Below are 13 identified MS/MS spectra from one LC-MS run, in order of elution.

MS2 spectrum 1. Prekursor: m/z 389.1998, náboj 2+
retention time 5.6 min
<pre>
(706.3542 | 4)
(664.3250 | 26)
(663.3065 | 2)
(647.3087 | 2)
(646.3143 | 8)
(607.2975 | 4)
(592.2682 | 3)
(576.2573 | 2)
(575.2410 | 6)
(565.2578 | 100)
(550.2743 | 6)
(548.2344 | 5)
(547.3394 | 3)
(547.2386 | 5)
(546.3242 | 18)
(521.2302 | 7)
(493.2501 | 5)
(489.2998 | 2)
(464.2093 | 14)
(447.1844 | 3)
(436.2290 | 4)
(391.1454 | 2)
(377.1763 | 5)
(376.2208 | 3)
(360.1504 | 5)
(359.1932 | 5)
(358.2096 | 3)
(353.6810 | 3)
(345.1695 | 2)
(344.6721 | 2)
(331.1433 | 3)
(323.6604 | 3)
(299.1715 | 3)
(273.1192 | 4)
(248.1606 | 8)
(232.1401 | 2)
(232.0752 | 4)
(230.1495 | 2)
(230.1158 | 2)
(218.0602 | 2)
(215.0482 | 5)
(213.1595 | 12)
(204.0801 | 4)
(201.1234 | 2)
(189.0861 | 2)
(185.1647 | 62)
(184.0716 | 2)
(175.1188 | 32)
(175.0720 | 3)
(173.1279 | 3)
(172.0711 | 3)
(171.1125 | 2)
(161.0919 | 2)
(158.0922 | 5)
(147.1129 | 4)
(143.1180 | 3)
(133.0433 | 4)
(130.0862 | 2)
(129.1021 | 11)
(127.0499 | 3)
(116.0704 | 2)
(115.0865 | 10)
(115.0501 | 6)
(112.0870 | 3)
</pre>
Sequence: AC[+57.0215]GLQTK
Posterior probability: 90%
Labelled peaks:
y1-H2O+: 129.1021
y1-NH3+: 130.0862
imm. C(cam): 133.0433
y1+: 147.1129
a2+: 204.0801
y2-H2O+: 230.1495
b2+: 232.0752
y2+: 248.1606
y6-H2O++: 344.6721
y6-NH3++: 345.1695
y6++: 353.6810
y3-H2O+: 358.2096
y3-NH3+: 359.1932
y3+: 376.2208
y4+: 489.2998
y5+: 546.3242
y6+: 706.3542

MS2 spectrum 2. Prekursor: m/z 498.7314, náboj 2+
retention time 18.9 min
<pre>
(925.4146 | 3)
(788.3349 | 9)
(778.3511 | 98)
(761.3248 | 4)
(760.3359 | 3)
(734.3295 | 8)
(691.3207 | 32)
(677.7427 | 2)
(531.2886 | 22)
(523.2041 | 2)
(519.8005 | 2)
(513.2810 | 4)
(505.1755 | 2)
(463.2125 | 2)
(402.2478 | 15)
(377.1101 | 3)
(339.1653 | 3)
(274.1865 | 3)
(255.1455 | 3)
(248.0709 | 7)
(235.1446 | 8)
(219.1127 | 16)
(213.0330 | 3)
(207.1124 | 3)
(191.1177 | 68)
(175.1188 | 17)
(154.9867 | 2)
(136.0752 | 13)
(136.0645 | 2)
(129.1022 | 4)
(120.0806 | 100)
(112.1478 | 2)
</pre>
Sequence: AFSC[+57.0215]EQVR
Posterior probability: 99%
Labelled peaks:
imm. F: 120.0806
y1+: 175.1188
a2+: 191.1177
b2+: 219.1127
int. SC[+57.0215]: 248.0709
y2+: 274.1865
int. SC[+57.0215]E: 377.1101
y3+: 402.2478
y7++: 463.2125
y4-H2O+: 513.2810
y4+: 531.2886
y5+: 691.3207
y6-H2O+: 760.3359
y6-NH3+: 761.3248
y6+: 778.3511
y7+: 925.4146

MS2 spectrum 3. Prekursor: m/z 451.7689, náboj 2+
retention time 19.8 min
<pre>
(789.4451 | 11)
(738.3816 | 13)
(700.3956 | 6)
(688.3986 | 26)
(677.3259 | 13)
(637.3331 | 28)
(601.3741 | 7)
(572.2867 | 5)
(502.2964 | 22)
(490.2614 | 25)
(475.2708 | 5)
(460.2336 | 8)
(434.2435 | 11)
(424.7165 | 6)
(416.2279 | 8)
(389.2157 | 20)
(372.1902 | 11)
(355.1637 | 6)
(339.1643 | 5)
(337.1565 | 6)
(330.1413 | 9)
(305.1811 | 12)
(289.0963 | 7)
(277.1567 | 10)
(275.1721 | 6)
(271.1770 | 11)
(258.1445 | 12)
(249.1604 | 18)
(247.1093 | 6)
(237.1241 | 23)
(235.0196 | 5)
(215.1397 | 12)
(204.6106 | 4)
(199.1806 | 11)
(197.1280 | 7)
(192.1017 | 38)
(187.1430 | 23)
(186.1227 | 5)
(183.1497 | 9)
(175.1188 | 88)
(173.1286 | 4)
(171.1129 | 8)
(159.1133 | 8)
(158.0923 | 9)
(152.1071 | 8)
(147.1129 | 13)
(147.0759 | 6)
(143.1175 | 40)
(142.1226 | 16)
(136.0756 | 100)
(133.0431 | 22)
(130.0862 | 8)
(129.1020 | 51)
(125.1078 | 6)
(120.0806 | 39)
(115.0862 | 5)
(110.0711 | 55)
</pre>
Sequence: LTSVINQK
Posterior probability: 99%
Labelled peaks:
y1-H2O+: 129.1020
y1-NH3+: 130.0862
y1+: 147.1129
a2+: 187.1430
b2-H2O+: 197.1280
b2+: 215.1397
y2-NH3+: 258.1445
y2+: 275.1721
y3-NH3+: 372.1902
y3+: 389.2157
y4+: 502.2964
y5+: 601.3741
y6+: 688.3986
y7+: 789.4451

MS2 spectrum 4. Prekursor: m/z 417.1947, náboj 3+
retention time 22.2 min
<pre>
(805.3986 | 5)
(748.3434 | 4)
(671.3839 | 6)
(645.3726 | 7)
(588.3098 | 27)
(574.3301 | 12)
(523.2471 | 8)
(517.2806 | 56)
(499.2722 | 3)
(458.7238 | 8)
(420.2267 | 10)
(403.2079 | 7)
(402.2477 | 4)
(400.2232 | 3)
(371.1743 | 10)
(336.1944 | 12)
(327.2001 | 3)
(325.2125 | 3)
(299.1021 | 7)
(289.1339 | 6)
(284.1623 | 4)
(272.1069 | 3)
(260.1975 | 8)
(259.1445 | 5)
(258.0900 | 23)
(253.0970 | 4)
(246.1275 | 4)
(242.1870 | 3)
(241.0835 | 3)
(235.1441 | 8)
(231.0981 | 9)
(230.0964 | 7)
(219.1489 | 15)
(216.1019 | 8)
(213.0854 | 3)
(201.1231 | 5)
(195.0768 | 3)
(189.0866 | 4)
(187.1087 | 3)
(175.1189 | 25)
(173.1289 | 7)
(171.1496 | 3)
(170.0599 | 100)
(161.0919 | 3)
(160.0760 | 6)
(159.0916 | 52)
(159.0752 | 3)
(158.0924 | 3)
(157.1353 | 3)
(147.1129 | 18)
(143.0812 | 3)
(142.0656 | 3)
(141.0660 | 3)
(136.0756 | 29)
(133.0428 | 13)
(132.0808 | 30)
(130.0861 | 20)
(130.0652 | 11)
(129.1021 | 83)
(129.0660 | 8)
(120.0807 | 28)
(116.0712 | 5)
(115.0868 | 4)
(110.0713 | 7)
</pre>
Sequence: WEEC[+57.0215]KPC[+57.0215]LK
Posterior probability: 99%
Labelled peaks:
y1-H2O+: 129.1021
y1-NH3+: 130.0861
imm. C(cam): 133.0428
y1+: 147.1129
imm. W: 159.0916
y2-H2O+: 242.1870
y4++: 259.1445
y2+: 260.1975
int. PC[+57.0215]L: 371.1743
y6++: 403.2079
y3+: 420.2267
y7-H2O++: 458.7238
y4-H2O+: 499.2722
y4+: 517.2806
y8-H2O++: 523.2471
y5+: 645.3726
y6+: 805.3986

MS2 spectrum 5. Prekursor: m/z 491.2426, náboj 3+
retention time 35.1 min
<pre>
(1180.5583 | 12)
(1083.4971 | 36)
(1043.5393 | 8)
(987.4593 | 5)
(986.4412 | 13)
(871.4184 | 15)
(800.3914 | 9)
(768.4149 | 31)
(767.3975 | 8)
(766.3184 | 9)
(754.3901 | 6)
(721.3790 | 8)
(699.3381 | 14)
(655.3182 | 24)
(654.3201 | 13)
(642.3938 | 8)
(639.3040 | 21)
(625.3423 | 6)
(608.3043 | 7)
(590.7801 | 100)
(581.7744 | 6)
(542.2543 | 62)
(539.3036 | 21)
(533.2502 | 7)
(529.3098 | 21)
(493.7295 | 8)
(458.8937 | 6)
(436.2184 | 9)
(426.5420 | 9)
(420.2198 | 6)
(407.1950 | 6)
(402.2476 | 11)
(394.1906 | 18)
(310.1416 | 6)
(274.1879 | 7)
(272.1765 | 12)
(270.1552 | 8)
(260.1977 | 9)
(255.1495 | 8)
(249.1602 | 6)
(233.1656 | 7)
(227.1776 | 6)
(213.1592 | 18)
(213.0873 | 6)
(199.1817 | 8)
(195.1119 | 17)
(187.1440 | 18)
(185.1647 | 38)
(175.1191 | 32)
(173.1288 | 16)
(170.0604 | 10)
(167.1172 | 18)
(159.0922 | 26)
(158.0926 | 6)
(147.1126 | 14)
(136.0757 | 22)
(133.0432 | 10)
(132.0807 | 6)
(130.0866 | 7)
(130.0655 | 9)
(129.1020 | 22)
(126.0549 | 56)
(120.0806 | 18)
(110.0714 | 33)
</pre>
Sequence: PPPPPDATC[+57.0215]HQVR
Posterior probability: 99%
Labelled peaks:
imm. H: 110.0714
imm. C(cam): 133.0432
y1-NH3+: 158.0926
a2+: 167.1172
y1+: 175.1191
b2+: 195.1119
int. PD: 213.0873
y4++: 270.1552
y2+: 274.1879
int. PPD: 310.1416
y10+++: 394.1906
y3+: 402.2476
int. PPPD: 407.1950
y11+++: 426.5420
y7++: 436.2184
y12+++: 458.8937
y8++: 493.7295
y9-H2O++: 533.2502
y4+: 539.3036
y9++: 542.2543
y10-H2O++: 581.7744
y10++: 590.7801
y11++: 639.3040
b7-H2O+: 654.3201
y5+: 699.3381
y6+: 800.3914
y7+: 871.4184
y8+: 986.4412
y9+: 1083.4971
y10+: 1180.5583

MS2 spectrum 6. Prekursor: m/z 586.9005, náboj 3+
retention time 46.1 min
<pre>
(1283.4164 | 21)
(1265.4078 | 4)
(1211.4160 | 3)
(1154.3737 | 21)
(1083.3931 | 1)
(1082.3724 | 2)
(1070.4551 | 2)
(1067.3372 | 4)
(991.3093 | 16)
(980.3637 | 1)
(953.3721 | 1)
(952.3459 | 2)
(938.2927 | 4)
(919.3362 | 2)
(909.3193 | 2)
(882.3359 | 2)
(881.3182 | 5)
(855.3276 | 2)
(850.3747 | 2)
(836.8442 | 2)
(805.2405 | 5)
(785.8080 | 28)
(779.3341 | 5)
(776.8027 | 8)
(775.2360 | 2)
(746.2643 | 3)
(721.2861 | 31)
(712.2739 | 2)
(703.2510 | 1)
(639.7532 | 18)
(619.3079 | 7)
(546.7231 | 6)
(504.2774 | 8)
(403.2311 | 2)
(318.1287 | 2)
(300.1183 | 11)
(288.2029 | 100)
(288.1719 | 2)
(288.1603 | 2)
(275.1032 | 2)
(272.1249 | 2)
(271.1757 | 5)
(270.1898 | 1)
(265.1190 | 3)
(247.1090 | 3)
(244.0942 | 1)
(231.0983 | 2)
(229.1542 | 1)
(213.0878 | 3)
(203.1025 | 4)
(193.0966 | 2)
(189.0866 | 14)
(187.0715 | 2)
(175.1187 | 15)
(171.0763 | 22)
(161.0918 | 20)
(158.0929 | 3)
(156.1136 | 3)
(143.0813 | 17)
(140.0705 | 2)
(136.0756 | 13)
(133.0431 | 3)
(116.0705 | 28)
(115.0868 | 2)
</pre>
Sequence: STEYGEGYAC[+57.0215]DTDLR + a sodium ion in place of a proton (+21.982 Da) (site open)
Posterior probability: 90%
Labelled peaks:
imm. C(cam): 133.0431
imm. Y: 136.0756
y1-NH3+: 158.0929
a2+: 161.0918
b2-H2O+: 171.0763
y1+: 175.1187
b2+: 189.0866
int. TE-CO: 203.1025
int. TE-H2O: 213.0878
int. TE: 231.0983
y2-H2O+: 270.1898
y2-NH3+: 271.1757
y2+: 288.2029
b3-H2O+: 300.1183
b3+: 318.1287
y3+: 403.2311
y4+: 504.2774
y5+: 619.3079
y11++: 639.7532
y12-H2O++: 712.2739
y12++: 721.2861
b7+: 746.2643
y13-H2O++: 776.8027
y6+: 779.3341
y13++: 785.8080
y7+: 850.3747
b8+: 909.3193
b9+: 980.3637
y9+: 1070.4551

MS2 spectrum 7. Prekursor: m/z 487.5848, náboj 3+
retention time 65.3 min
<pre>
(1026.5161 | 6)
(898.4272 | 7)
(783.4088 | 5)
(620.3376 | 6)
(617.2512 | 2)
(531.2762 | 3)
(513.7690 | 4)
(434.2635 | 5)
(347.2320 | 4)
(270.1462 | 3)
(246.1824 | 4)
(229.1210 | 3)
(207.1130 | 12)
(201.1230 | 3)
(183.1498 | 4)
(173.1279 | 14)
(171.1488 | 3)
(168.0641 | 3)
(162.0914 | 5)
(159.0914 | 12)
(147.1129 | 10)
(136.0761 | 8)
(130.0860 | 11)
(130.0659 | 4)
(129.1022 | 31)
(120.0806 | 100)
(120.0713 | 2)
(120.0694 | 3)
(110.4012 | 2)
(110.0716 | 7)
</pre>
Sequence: FSSLKDYWSTVK
Posterior probability: 99%
Labelled peaks:
imm. F: 120.0806
y1-H2O+: 129.1022
y1-NH3+: 130.0860
imm. Y: 136.0761
y1+: 147.1129
imm. W: 159.0914
int. SL-CO: 173.1279
int. SL: 201.1230
a2+: 207.1130
y2+: 246.1824
y3+: 347.2320
y4+: 434.2635
y8++: 513.7690
y5+: 620.3376
y6+: 783.4088
y7+: 898.4272
y8+: 1026.5161

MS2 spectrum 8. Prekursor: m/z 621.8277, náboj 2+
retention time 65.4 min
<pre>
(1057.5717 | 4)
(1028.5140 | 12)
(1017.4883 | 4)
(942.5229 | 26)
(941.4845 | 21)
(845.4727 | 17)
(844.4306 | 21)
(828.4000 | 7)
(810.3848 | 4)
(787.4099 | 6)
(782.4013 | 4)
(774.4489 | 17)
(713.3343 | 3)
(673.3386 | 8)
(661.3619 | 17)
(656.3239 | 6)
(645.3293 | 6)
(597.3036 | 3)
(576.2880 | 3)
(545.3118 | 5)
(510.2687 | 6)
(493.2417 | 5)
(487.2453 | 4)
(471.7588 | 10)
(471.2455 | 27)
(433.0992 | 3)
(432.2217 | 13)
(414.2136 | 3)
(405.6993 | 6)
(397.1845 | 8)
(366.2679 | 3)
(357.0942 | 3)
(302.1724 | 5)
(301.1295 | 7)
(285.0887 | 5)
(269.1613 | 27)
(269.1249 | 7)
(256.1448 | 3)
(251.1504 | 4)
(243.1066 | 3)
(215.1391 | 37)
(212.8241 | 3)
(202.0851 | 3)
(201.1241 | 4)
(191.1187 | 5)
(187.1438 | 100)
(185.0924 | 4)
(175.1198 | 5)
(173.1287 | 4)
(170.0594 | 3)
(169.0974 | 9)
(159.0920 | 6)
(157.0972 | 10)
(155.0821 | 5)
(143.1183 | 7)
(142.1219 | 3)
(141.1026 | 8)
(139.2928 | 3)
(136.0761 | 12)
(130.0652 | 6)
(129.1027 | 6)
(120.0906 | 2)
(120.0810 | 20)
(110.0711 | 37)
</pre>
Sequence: TLSPGNQLYHL
Posterior probability: 99%
Labelled peaks:
imm. H: 110.0711
imm. Y: 136.0761
int. PG: 155.0821
int. SP-CO: 157.0972
int. LS-CO: 173.1287
int. SP: 185.0924
a2+: 187.1438
int. LS: 201.1241
b2+: 215.1391
int. NQ: 243.1066
y2-H2O+: 251.1504
int. PGN: 269.1249
y2+: 269.1613
int. YH: 301.1295
b3+: 302.1724
int. PGNQ: 397.1845
y3-H2O+: 414.2136
y3+: 432.2217
y8++: 471.2455
int. PGNQL: 510.2687
y4+: 545.3118
y6+: 787.4099
y7+: 844.4306
y8+: 941.4845
y9+: 1028.5140

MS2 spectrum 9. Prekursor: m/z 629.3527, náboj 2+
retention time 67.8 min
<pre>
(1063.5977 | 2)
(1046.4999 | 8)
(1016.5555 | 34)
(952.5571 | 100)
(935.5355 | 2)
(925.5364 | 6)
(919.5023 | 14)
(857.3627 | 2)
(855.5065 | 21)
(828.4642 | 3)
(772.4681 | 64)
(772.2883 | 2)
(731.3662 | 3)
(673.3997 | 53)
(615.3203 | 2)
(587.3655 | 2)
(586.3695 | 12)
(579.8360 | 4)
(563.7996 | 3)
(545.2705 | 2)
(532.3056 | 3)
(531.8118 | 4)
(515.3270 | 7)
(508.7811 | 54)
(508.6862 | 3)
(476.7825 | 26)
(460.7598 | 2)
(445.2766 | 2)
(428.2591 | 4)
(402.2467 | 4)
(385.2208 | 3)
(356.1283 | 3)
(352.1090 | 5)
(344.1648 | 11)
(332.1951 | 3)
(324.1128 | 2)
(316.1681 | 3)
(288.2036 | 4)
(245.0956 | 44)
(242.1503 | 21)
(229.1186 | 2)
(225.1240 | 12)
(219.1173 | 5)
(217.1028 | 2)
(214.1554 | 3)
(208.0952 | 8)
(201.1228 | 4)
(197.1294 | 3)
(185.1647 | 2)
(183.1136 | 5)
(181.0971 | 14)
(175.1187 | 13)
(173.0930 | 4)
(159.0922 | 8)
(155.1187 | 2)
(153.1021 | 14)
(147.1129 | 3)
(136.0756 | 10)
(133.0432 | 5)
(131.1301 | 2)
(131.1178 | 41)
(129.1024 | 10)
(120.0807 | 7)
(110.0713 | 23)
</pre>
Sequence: LQPM[+15.9949]VSALNIR
Posterior probability: 99%
Labelled peaks:
y1+: 175.1187
a2+: 214.1554
int. PM[+15.9949]-CO: 217.1028
b2-NH3+: 225.1240
b2+: 242.1503
int. PM[+15.9949]: 245.0956
y2+: 288.2036
int. PM[+15.9949]V: 344.1648
y3-NH3+: 385.2208
y3+: 402.2467
y9-CH4SO++: 476.7825
y9++: 508.7811
y4+: 515.3270
y5+: 586.3695
int. PM[+15.9949]VSAL: 615.3203
y6+: 673.3997
y7+: 772.4681
y8-CH4SO+: 855.5065
y8+: 919.5023
y9-CH4SO+: 952.5571
y9+: 1016.5555

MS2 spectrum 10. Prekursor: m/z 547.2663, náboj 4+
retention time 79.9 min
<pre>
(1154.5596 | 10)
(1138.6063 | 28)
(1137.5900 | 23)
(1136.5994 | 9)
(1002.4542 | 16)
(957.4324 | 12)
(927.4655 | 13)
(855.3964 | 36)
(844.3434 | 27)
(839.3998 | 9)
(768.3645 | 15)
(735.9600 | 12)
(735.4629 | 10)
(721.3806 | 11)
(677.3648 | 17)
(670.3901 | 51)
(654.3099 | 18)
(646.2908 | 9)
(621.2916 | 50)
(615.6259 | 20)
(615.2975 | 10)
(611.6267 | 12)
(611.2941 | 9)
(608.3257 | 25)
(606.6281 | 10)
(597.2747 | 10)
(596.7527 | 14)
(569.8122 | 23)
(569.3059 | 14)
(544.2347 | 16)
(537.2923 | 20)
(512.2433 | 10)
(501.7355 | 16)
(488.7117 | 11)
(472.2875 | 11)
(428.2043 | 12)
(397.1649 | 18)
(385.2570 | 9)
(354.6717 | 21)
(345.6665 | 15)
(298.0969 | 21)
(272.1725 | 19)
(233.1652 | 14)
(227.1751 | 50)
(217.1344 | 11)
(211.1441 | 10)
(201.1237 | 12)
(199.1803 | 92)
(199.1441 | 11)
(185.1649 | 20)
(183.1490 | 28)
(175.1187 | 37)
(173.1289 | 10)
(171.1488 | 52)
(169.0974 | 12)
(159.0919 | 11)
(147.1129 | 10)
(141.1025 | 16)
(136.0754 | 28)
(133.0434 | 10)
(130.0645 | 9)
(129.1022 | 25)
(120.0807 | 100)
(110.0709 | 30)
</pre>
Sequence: HC[+57.0215]VFQGDLLLFSC[+57.0215]AGAHPR at M+1
Posterior probability: 99%
Labelled peaks:
imm. H: 110.0709
imm. F: 120.0807
imm. C(cam): 133.0434
y1+: 175.1187
y2+: 272.1725
b2+: 298.0969
b3+: 397.1649
y8++: 428.2043
y9++: 501.7355
y5+: 537.2923
b4+: 544.2347
y6+: 608.3257
y7+: 768.3645
b7+: 844.3434
y8+: 855.3964
b8+: 957.4324
y9+: 1002.4542

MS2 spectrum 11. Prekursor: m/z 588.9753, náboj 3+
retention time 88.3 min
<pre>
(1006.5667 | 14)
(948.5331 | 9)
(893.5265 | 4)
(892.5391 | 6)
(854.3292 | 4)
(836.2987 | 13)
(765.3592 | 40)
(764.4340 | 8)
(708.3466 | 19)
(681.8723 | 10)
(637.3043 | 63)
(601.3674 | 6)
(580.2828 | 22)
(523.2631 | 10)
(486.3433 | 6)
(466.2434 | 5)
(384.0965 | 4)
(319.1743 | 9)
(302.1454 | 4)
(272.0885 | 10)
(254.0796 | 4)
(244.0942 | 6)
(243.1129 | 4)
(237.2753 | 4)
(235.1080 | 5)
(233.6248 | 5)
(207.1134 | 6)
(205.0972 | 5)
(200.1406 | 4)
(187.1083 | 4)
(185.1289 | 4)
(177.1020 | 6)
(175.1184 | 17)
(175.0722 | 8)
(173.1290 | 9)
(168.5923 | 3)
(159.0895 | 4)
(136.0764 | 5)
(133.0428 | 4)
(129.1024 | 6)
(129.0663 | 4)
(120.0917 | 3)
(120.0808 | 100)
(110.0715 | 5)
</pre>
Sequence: N[+0.9840]SSLGDAINKYDVVIR
Posterior probability: 90%
Labelled peaks:
imm. Y: 136.0764
a2+: 175.0722
y1+: 175.1184
b3-H2O+: 272.0885
y4+: 486.3433
y5+: 601.3674
y12++: 681.8723
y6+: 764.4340
y7+: 892.5391
y8+: 1006.5667

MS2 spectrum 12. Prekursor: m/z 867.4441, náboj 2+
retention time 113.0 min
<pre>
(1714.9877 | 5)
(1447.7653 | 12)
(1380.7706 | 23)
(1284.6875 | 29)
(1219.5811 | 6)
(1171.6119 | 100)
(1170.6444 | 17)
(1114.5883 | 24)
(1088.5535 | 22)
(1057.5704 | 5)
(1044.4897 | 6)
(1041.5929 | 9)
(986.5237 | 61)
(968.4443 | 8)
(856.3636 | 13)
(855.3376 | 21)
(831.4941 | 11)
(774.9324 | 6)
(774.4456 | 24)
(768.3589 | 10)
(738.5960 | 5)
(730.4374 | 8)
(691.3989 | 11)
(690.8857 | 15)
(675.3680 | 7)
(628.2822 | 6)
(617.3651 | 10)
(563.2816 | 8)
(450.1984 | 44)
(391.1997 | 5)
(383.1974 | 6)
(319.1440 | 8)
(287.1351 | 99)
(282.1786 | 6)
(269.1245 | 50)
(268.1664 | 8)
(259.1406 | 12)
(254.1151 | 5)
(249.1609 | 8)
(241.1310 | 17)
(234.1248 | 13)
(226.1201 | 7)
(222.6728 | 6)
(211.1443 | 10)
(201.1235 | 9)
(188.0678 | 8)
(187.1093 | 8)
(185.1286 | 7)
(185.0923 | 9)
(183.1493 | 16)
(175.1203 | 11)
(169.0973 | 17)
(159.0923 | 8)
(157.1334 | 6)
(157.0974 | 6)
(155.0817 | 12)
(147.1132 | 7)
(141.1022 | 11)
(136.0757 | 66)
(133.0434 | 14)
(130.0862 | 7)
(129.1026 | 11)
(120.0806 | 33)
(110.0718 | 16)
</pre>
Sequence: [+43.0058]-GSVYIGGAPDVATLTGGR
Posterior probability: 90%
Labelled peaks:
imm. Y: 136.0757
int. AP-CO: 141.1022
int. AP: 169.0973
y1+: 175.1203
int. SV: 187.1093
b2+: 188.0678
int. GAP: 226.1201
a3+: 259.1406
b3-H2O+: 269.1245
b3+: 287.1351
int. YIGG: 391.1997
b4+: 450.1984
b5+: 563.2816
y7+: 675.3680
y8+: 774.4456
y10+: 986.5237
y11+: 1057.5704
y12+: 1114.5883
y13+: 1171.6119
y14+: 1284.6875
y15+: 1447.7653

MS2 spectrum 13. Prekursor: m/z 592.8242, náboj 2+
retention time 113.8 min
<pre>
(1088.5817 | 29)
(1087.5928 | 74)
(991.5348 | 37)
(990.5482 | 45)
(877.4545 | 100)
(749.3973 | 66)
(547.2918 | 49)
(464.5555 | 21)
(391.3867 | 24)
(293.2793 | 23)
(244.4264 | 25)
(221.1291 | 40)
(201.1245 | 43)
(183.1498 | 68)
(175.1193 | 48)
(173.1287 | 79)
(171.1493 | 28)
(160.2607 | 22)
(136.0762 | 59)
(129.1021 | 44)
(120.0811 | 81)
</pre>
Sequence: PPLQTTGPFAR
Posterior probability: 99%
Labelled peaks:
imm. F: 120.0811
y1+: 175.1193
y7+: 749.3973
y8+: 877.4545
y9+: 990.5482
y10+: 1087.5928

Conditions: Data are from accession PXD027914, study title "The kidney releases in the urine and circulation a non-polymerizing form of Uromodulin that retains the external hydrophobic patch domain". The analysed material came from Homo sapiens. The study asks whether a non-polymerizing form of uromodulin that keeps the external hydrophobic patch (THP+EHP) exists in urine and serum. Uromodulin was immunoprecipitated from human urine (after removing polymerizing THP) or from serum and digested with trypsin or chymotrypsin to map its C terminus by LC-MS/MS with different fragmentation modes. Cleaved with trypsin. The data were collected using HCD fragmentation.